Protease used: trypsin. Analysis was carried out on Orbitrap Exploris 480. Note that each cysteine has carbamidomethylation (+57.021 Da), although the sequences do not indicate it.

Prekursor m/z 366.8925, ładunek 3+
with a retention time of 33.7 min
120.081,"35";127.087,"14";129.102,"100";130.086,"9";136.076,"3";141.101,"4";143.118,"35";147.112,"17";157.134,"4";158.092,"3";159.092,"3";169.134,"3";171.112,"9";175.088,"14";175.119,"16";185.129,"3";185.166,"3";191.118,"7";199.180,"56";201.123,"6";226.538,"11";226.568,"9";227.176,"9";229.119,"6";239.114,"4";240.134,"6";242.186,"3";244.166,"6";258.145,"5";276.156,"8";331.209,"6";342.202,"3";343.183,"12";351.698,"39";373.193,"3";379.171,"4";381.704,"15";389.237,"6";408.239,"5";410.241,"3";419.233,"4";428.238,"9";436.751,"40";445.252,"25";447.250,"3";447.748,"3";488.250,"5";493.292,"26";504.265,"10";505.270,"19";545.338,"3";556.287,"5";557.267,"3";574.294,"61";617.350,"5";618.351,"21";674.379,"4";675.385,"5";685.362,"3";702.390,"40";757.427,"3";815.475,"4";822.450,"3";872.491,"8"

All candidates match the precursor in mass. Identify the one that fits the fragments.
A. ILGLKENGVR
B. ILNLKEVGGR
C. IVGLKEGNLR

ILGLKENGVR, choice A. b and y ions with a match: 12 for A, 5 for B and 2 for C.

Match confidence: confident
Fragment matches:
int. LG-CO 143.118
y1-NH3 158.092
int. LG 171.112
y1 175.119
a2 199.180
b2 227.176
int. KE-H2O 240.134
int. LK 242.186
int. KE 258.145
y3 331.209
y6-NH3++ 343.183
y6++ 351.698
y7++ 408.239
y8-NH3++ 428.238
y8++ 436.751
y4 445.252
y9++ 493.292
y5-H2O 556.287
y5-NH3 557.267
y5 574.294
y6-NH3 685.362
y6 702.390
y7 815.475
y8 872.491